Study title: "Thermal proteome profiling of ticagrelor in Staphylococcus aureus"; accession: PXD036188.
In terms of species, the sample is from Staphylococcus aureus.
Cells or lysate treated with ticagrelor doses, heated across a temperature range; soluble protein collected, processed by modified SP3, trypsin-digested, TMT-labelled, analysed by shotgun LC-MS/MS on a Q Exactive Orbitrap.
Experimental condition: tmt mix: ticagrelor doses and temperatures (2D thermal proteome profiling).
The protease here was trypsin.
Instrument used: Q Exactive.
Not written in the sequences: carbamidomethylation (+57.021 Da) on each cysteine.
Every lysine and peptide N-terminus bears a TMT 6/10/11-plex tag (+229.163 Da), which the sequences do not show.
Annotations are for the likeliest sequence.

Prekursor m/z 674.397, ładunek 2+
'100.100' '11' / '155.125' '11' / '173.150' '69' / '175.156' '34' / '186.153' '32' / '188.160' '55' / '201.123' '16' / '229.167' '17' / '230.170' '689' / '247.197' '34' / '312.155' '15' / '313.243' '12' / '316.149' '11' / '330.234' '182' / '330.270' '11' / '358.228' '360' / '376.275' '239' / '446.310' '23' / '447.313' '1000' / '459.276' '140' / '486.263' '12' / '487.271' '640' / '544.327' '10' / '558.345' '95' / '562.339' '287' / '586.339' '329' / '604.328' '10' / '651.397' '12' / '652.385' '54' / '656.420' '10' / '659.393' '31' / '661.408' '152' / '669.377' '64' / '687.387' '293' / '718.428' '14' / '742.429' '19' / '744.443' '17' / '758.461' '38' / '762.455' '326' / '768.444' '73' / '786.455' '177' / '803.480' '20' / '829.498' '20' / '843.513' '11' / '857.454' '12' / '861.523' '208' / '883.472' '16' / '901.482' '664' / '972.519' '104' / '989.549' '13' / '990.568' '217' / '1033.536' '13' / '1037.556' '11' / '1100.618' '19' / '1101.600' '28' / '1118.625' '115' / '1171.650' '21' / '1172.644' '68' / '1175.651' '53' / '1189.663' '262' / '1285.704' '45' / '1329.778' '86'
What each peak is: 376.275 [y1 +K], 447.313 [y2 +A], 562.339 [y3 +D], 661.408 [y4 +V], 762.455 [y5 +T], 861.523 [y6 +V], 990.568 [y7 +E], 358.228 [b1 +Q], 487.271 [b2 +E], 586.339 [b3 +V], 687.387 [b4 +T], 786.455 [b5 +V], 901.482 [b6 +D], 972.519 [b7 +A], 544.327 [y3-H2O], 744.443 [y5-H2O], 843.513 [y6-H2O], 669.377 [b4-H2O], 768.444 [b5-H2O], 883.472 [b6-H2O], 330.234 [a1], 459.276 [a2], 558.345 [a3], 659.393 [a4], 758.461 [a5], 201.123 [VT internal], 316.149 [TVD internal], 230.170 [intact tag]
Suggested sequence: QEVTVDAK (confidence 99%)
Calculated monoisotopic mass: 1346.7811 Da; Intensity explained: 84%; Cleavages seen: 7 of 7